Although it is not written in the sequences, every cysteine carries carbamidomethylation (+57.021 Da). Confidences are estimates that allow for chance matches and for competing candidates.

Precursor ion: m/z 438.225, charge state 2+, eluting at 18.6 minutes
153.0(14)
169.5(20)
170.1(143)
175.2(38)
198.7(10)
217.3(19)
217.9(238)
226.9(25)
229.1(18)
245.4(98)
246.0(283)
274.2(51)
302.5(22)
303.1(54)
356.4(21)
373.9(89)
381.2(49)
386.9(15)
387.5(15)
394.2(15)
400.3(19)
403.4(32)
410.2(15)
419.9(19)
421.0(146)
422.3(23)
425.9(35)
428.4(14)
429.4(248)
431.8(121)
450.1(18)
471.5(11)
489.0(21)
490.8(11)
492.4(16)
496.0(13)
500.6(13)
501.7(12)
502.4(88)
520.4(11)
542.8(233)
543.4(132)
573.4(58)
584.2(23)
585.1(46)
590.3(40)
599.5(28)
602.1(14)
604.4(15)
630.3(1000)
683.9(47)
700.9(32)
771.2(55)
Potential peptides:
- NMGADIVR [99%]
Share of listed intensity explained: 57%; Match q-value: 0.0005; Source protein: Isoleucine--tRNA ligase (ileS, A0A2T5IR36); Position in protein: 610-617; Precursor neutral mass: 874.435 Da
Assignments:
153.0(14) <n/a>
169.5(20) <n/a>
170.1(143) <n/a>
175.2(38) <y1>
198.7(10) <n/a>
217.3(19) <n/a>
217.9(238) <a2>
226.9(25) <n/a>
229.1(18) <n/a>
245.4(98) <n/a>
246.0(283) <b2>
274.2(51) <y2>
302.5(22) <n/a>
303.1(54) <b3>
356.4(21) <n/a>
373.9(89) <n/a>
381.2(49) <y7++>
386.9(15) <n/a>
387.5(15) <n/a>
394.2(15) <n/a>
400.3(19) <n/a>
403.4(32) <n/a>
410.2(15) <n/a>
419.9(19) <n/a>
421.0(146) <n/a>
422.3(23) <n/a>
425.9(35) <n/a>
428.4(14) <n/a>
429.4(248) <parent-H2O++>
431.8(121) <n/a>
450.1(18) <n/a>
471.5(11) <n/a>
489.0(21) <b5>
490.8(11) <n/a>
492.4(16) <n/a>
496.0(13) <n/a>
500.6(13) <n/a>
501.7(12) <n/a>
502.4(88) <y4>
520.4(11) <n/a>
542.8(233) <n/a>
543.4(132) <n/a>
573.4(58) <y5>
584.2(23) <b6-H2O>
585.1(46) <b6-NH3>
590.3(40) <n/a>
599.5(28) <n/a>
602.1(14) <n/a>
604.4(15) <n/a>
630.3(1000) <y6>
683.9(47) <n/a>
700.9(32) <n/a>
771.2(55) <n/a>

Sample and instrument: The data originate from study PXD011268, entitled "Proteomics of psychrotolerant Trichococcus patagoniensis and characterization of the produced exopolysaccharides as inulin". Sample from Trichococcus patagoniensis. Conditions of this sample: strain: DSM 18806T; material: cells; treatment: growth at 30 °C; extract: French press lysate, in-gel tryptic digest; fraction: gel slice a. Protease for the digest: trypsin. Data were collected with CID fragmentation on LTQ Orbitrap. Fragment masses are of low resolution, good to about 0.5 m/z.